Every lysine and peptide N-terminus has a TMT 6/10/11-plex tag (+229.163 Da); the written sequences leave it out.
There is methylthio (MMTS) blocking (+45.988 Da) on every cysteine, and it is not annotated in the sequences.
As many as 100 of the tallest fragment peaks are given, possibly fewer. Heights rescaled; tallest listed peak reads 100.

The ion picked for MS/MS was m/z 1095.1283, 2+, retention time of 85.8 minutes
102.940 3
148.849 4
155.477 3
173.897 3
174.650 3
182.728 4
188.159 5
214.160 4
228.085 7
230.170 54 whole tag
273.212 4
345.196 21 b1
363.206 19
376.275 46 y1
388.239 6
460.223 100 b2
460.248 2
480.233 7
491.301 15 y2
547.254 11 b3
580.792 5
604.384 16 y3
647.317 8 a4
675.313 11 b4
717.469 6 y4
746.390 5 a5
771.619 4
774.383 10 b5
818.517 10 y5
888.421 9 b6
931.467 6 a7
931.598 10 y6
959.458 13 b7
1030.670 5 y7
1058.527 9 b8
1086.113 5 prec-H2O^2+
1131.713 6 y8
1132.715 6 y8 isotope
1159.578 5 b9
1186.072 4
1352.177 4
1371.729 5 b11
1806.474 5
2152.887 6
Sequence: DN[+0.9840]SQVNAVTVLTLLDK
Match confidence: 0.99
Modifications: deamidation on N2; Calculated mass: 2188.2357 Da; Mass error: +2.9 ppm; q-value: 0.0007; From protein: Caveolae associated protein 2 (CAVIN2, G1TEA3); Protein positions: 49-64; Neutral mass: 2188.242 Da

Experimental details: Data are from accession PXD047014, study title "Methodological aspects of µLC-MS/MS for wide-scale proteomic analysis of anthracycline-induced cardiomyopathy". The sample was prepared from Oryctolagus cuniculus. Recorded for this sample: strain: New Zealand White; material: left ventricular myocardium; tmt channels: daunorubicin-treated and saline control, 3 animals each. Digestion enzyme: trypsin. Instrument used: Q Exactive. Fragmentation used: HCD.